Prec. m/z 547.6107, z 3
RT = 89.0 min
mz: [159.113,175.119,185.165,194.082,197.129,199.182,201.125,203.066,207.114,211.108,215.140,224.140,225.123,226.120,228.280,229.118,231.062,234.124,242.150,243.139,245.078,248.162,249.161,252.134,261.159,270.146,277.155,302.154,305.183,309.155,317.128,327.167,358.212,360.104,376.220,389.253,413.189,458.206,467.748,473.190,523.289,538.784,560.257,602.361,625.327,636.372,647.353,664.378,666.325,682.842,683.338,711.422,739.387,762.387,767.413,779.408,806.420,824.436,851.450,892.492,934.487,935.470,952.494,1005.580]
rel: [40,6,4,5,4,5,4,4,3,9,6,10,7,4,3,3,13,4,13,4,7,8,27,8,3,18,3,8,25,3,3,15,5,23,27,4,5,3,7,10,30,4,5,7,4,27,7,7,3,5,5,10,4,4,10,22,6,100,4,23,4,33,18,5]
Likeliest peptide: YLDDEILDQFNKK
Estimated confidence: confident, 99%
Modified residues: none | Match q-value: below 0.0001 | Order not fixed by the main ion series: D4-E5, Q9-F10, N11-K13
Assigned peaks:
  389.25 y3
  664.38 y5
  779.41 y6
  892.49 y7
  1005.58 y8
  625.33 y10++
  682.84 y11++
  739.39 y12++
  277.16 b2
  647.35 y5-NH3
  762.39 y6-NH3
  249.16 a2
  683.34 y11++ isotope

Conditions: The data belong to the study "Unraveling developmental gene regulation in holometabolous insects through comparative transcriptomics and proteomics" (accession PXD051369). The sample under study is from Bombyx mori. The sample: material: whole animal; time: pupa, day 3 post-pupation; stage: pupa. The digestion used trypsin. The mass spectrometer used was Orbitrap Exploris 480, with HCD as the fragmentation method.